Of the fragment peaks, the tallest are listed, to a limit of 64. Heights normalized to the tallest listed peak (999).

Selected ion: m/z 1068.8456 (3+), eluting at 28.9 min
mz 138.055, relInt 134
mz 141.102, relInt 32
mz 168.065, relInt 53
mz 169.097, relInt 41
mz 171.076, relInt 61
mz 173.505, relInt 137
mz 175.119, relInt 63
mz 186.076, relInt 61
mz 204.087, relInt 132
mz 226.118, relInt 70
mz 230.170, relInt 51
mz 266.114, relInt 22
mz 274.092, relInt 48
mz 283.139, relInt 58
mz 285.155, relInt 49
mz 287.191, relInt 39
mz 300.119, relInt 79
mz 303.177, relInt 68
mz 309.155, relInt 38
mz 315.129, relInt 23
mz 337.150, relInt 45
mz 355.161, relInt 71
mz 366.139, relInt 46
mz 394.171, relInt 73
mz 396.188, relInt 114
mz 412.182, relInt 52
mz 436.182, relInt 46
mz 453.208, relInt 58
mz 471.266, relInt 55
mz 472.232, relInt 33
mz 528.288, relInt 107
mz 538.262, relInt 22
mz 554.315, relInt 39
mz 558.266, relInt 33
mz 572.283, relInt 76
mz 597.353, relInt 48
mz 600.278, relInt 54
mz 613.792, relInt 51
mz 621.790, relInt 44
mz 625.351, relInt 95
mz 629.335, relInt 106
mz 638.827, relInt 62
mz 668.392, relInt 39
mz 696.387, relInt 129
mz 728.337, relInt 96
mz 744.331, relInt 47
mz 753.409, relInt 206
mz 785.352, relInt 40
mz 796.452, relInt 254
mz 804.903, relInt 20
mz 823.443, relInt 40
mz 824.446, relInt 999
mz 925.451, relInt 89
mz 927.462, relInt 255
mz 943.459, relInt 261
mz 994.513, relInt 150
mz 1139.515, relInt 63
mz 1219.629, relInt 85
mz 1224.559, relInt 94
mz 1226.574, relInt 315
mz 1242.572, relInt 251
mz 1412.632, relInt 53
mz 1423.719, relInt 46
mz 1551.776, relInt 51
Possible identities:
* (tmt)-GPP(ox)GAAGAP(ox)GPQGFQGP(ox)AGEP(ox)GEP(ox)GQTGPAGAR (0.70)
Neutral mass: 3203.515 Da
Peak annotations: 141.10: internal PA-CO, 169.10: internal PA, 171.08: internal P(ox)G, 175.12: y1, 226.12: internal PQ, 230.17: intact tag, 283.14: internal GPQ, 287.19: b1, 300.12: internal GEP(ox), 303.18: y3, 396.19: internal P(ox)GPQ, 453.21: internal P(ox)GPQG, 471.27: y5, 528.29: y6, 554.32: b4, 558.27: internal PQGFQ, 597.35: a5, 600.28: internal P(ox)GPQGF, 613.79: y13++, 625.35: b5, 629.34: y7, 668.39: a6, 696.39: b6, 753.41: b7, 796.45: a8, 824.45: b8, 927.46: y10, 994.51: b10, 1219.63: b12, 1226.57: y13, 1412.63: y15, 1423.72: b14, 1551.78: b15

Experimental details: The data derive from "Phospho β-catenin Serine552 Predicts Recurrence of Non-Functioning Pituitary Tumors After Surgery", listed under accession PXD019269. The biological material was derived from Homo sapiens. The sample: material: pituitary tumour tissue; clinical group: non-functioning pituitary tumour; extract: TiO2 phosphopeptide enrichment; tmt channels: non-invasive/non-recurrent (126), invasive (127, 129), recurrent (130); fraction: bRPLC fraction 8. Protein cleavage by trypsin. Instrument = LTQ Orbitrap; fragmentation = HCD.